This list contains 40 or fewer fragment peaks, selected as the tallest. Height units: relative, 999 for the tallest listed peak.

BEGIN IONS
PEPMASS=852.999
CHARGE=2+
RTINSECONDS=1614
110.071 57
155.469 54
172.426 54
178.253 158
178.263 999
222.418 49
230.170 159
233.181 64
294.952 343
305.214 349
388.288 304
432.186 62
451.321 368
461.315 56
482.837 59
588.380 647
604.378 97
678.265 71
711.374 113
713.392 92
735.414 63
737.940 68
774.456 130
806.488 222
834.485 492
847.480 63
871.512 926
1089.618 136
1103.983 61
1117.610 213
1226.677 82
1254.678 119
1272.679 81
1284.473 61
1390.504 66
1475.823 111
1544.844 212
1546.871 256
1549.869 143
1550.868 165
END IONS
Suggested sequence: VMGGGK[TMTpro]PWHK[TMTpro]
Match probability: 99%
Formula: C66[13C]14H127N17[15N]4O17S
Calculated monoisotopic mass: 1703.9791 Da
Explained intensity: 50%
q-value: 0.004
Organism: Mus musculus
Measured neutral mass: 1703.983 Da
Residues the ladder does not order: V1-M2, G3-K6
Explained peaks: immonium H (110.071); cleaved tag (305.214); y1 (451.321); y2 (588.380); int GGGK[TMTpro] (604.378); y8(2+) (737.940); y3 (774.456); a6 (806.488); b6 (834.485); y4 (871.512); a8 (1089.618); b8 (1117.610); a9 (1226.677); b9 (1254.678)

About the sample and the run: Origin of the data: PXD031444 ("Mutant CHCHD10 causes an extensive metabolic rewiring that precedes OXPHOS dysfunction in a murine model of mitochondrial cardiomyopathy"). Biological source: Mus musculus. Recorded for this sample: material: heart. Proteins were digested with trypsin. Data were collected with HCD fragmentation on Orbitrap Fusion Lumos.